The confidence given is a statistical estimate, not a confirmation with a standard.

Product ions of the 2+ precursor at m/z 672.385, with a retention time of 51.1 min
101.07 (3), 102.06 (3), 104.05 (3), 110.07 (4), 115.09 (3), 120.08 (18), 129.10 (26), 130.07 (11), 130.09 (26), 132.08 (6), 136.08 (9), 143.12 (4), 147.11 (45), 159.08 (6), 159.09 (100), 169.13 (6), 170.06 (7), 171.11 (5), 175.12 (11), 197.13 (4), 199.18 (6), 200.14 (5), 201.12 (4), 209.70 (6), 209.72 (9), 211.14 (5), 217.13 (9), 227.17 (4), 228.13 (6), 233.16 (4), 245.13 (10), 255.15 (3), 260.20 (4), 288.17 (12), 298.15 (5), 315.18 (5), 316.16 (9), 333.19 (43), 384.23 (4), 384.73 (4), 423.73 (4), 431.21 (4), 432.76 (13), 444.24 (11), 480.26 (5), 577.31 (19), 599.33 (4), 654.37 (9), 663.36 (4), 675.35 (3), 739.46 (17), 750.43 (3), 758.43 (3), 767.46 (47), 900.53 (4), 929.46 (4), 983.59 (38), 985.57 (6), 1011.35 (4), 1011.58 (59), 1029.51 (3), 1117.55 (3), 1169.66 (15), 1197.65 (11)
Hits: {"WTRPLLPFWK": "99%"}
Share of listed intensity explained: 76% | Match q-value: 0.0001 | Source protein: Sterol 26-hydroxylase, mitochondrial (Cyp27a1, Q9DBG1) | Residues: 262-271 | Order not fixed by the main ion series: W1-R3, P4-L5
Ions assigned:
101.07 3 unknown
102.06 3 unknown
104.05 3 unknown
110.07 4 unknown
115.09 3 unknown
120.08 18 Imm-F
129.10 26 y1-H2O
130.07 11 unknown
130.09 26 y1-NH3
132.08 6 unknown
136.08 9 unknown
143.12 4 unknown
147.11 45 y1
159.08 6 unknown
159.09 100 Imm-W
169.13 6 unknown
170.06 7 unknown
171.11 5 unknown
175.12 11 unknown
197.13 4 unknown
199.18 6 int. LL-CO
200.14 5 unknown
201.12 4 unknown
209.70 6 unknown
209.72 9 unknown
211.14 5 int. PL
217.13 9 int. PF-CO
227.17 4 int. LL
228.13 6 unknown
233.16 4 unknown
245.13 10 int. PF
255.15 3 unknown
260.20 4 unknown
288.17 12 unknown
298.15 5 unknown
315.18 5 y2-H2O
316.16 9 y2-NH3
333.19 43 y2
384.23 4 b6++
384.73 4 unknown
423.73 4 unknown
431.21 4 int. PFW
432.76 13 b7++
444.24 11 b3
480.26 5 y3
577.31 19 y4
599.33 4 b9++
654.37 9 b5
663.36 4 unknown
675.35 3 unknown
739.46 17 a6
750.43 3 b6-NH3
758.43 3 unknown
767.46 47 b6
900.53 4 y7
929.46 4 unknown
983.59 38 a8
985.57 6 unknown
1011.35 4 unknown
1011.58 59 b8
1029.51 3 unknown
1117.55 3 unknown
1169.66 15 a9
1197.65 11 b9

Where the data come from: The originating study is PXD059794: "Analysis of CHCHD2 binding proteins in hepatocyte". This sample is of Mus musculus origin. Conditions of this sample: material: primary hepatocytes; genotype: overexpression of human CHCHD2 (adenovirus); extract: co-immunoprecipitation eluate. Digestion protease: trypsin. Run on Q Exactive HF.